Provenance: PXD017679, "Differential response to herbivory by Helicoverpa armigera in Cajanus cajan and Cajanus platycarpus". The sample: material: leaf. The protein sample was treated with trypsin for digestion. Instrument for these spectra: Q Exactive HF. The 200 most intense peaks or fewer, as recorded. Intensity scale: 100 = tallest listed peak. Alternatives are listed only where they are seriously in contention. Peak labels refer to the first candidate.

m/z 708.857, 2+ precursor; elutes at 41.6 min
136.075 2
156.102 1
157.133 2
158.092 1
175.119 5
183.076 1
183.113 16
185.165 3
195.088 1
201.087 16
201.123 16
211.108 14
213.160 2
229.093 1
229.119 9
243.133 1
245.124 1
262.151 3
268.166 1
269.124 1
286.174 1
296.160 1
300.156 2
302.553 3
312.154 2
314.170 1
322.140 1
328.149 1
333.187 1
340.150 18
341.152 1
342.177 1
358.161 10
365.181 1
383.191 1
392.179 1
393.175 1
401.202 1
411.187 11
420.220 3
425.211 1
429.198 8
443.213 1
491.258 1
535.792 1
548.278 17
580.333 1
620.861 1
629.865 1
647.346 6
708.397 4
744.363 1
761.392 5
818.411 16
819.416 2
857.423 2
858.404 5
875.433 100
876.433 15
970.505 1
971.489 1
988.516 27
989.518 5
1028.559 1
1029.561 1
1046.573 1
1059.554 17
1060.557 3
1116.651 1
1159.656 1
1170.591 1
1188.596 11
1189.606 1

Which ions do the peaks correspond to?
158.092 y1-NH3, 175.119 y1, 183.076 internal EA-H2O, 201.087 internal EA, 201.123 a2, 211.108 b2-H2O, 229.093 internal GGN, 229.119 b2, 245.124 y2-NH3, 262.151 y2, 296.160 internal EAI-H2O, 300.156 internal VEA, 314.170 internal EAI, 333.187 y3, 340.150 b3-H2O, 341.152 b3-H2O isotope, 342.177 internal IGGN, 358.161 b3, 401.202 a4, 411.187 b4-H2O, 420.220 y4, 429.198 b4, 491.258 y5, 548.278 y6, 647.346 y7, 744.363 y8-NH3, 761.392 y8, 818.411 y9, 819.416 y9 isotope, 857.423 y10-H2O, 858.404 y10-NH3, 875.433 y10, 876.433 y10 isotope, 970.505 y11-H2O, 971.489 y11-NH3, 988.516 y11, 989.518 y11 isotope, 1059.554 y12, 1060.557 y12 isotope, 1170.591 y13-H2O, 1188.596 y13, 1189.606 y13 isotope

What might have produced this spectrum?
EVEAIGGNVGASASR, 0.99